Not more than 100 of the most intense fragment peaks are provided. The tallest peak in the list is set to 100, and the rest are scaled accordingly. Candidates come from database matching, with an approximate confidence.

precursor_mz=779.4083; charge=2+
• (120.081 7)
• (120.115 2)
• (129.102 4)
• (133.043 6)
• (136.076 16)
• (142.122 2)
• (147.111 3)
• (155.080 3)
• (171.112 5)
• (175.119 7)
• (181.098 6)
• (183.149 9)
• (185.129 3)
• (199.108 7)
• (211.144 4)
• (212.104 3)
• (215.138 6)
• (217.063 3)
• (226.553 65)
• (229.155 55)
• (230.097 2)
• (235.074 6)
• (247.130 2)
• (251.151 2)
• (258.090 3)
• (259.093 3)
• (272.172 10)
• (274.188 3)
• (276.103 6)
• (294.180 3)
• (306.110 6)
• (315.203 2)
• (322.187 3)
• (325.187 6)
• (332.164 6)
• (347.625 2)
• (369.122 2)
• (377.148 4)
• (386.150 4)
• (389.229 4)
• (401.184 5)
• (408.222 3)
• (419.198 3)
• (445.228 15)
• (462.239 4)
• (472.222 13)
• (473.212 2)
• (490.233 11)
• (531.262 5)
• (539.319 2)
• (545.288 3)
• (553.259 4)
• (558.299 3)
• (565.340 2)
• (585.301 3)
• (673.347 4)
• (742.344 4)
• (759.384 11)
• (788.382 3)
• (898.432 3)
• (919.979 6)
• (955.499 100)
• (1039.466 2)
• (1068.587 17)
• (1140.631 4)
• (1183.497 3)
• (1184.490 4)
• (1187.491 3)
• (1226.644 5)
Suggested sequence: ALM(ox)SAIPVPNPEFR
Confidence: 99%
Elemental formula: C70H112N18O20S
Calculated monoisotopic mass: 1556.8021 Da
Backbone bonds with an ion: 8 of 13
Protein's organism: Fervidobacterium changbaicum
Precursor neutral mass: 1556.802 Da
Stretches of unproven order: A1-L2, P7-V8, P9-E12
Interpreted peaks: Imm-F at 120.081; y1 at 175.119; b2 at 185.129; PVP internal at 294.180; M(ox)SA internal at 306.110; y2 at 322.187; b3 at 332.164; b4-H2O at 401.184; PVPN internal at 408.222; b4 at 419.198; a5 at 462.239; b5-H2O at 472.222; b5 at 490.233; y4-NH3 at 531.262; b6-CH4SO at 539.319; b6-H2O at 585.301; y6-NH3 at 742.344; y6 at 759.384; y8 at 955.499; y9 at 1068.587; y11 at 1226.644

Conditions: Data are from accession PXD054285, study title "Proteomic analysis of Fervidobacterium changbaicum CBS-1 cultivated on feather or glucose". This one is from Fervidobacterium changbaicum. Recorded for this sample: strain: CBS-1; genome: CP026721. Proteins were proteolysed with trypsin. Mass spectrometer used: Orbitrap Exploris 480.